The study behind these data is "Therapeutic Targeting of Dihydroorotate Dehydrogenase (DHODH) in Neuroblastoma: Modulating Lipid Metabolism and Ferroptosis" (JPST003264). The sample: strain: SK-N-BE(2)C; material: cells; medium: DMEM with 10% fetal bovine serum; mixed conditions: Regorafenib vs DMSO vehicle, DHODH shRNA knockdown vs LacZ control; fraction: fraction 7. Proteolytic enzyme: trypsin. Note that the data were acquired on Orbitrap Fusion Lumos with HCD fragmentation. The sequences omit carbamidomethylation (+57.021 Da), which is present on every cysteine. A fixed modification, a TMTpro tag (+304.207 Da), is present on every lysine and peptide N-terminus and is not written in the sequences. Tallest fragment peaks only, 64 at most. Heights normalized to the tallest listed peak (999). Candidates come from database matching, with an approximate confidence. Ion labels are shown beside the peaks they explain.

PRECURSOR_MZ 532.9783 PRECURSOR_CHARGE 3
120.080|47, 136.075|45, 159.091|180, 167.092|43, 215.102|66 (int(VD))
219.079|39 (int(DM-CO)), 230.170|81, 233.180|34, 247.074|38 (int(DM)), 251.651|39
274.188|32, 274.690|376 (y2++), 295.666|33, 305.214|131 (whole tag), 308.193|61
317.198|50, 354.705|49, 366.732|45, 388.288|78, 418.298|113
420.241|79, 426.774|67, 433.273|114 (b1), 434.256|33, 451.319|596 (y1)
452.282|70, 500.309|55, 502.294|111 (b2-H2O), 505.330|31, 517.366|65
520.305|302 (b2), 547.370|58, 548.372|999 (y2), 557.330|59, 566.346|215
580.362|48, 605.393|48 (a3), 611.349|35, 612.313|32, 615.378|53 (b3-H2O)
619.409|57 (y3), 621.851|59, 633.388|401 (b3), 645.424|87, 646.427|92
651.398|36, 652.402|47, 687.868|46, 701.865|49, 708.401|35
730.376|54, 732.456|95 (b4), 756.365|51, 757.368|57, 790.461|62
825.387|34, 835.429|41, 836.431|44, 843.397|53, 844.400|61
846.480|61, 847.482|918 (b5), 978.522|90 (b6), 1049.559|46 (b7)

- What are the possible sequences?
  QSLVDMAPK, probability 99%

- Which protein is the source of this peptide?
  DNA-directed RNA polymerases I, II, and III subunit RPABC1 (POLR2E, P19388), residues 116 to 124.

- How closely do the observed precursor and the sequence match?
  From the calculated m/z, 532.9807, an error of -4.5 ppm follows.

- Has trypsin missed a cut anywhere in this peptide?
  Missed cleavages: none.